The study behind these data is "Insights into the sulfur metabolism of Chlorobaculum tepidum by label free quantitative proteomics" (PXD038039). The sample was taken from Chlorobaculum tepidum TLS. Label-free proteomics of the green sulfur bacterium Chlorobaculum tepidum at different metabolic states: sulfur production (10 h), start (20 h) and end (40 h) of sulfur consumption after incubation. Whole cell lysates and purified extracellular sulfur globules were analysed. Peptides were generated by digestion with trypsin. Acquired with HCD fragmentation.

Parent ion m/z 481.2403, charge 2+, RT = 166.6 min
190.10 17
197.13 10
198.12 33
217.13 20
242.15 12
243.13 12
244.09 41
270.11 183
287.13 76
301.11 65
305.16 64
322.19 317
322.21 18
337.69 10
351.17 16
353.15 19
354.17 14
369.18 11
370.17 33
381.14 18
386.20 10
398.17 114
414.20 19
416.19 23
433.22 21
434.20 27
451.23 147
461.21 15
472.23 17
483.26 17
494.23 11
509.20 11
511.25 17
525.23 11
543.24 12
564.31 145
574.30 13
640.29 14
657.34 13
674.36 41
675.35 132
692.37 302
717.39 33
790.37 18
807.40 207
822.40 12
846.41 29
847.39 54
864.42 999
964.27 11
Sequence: PGDQIEFR
Probability: 99%
Close rivals: nothing close
PTMs: none
Precursor mass error: -0.5 ppm
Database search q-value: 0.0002
Precursor neutral mass: 960.466 Da
Termini: one end was not made by the enzyme
Order taken from the database: F7-R8
What each peak is:
242.15: int QI
243.13: int IE
244.09: int DQ
270.11: b3
301.11: int GDQ
305.16: y2-NH3
322.19: y2
337.69: y5-H2O^2
370.17: a4
381.14: b4-NH3
398.17: b4
414.20: int GDQI
433.22: y3-H2O
434.20: y3-NH3
451.23: y3
472.23: prec-H2O^2
483.26: a5
494.23: b5-NH3
511.25: b5
564.31: y4
640.29: b6
674.36: y5-H2O
675.35: y5-NH3
692.37: y5
790.37: y6-NH3
807.40: y6
846.41: y7-H2O
847.39: y7-NH3
864.42: y7